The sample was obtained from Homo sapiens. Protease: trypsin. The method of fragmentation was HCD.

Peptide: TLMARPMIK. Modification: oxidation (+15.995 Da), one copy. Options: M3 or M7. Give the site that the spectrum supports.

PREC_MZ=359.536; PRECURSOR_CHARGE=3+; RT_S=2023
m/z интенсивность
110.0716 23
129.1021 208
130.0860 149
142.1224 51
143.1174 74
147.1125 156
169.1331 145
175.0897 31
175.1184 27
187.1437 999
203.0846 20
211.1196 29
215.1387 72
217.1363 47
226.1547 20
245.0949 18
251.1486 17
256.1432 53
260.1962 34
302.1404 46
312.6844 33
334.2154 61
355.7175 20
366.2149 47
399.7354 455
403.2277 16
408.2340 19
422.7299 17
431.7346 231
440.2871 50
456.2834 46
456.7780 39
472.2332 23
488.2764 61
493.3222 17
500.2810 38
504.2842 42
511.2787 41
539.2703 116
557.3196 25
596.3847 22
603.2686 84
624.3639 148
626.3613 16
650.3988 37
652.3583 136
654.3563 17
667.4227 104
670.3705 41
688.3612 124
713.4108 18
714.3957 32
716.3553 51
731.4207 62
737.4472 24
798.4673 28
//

Modified at M7: TLMARPM[Oxidation]IK. The assignment to M7 agrees with y6^2+ at 366.2149, y4 at 504.2842 and y6 at 731.4207, while the assignment to M3 does not.

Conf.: very strong, 99%
Peak identities: 129.1021: y1-18, 130.0860: y1-17, 147.1125: y1, 175.0897: int. MA-28, 187.1437: a2, 203.0846: int. MA, 215.1387: b2, 245.0949: int. PM[Oxidation], 260.1962: y2, 334.2154: y6-64^2+, 366.2149: y6^2+, 399.7354: y7-64^2+, 431.7346: y7^2+, 440.2871: y4-64, 472.2332: int. ARPM[Oxidation], 488.2764: y8^2+, 504.2842: y4, 596.3847: y5-64, 652.3583: b6-18, 667.4227: y6-64, 670.3705: b6, 714.3957: y6-17, 731.4207: y6, 798.4673: y7-64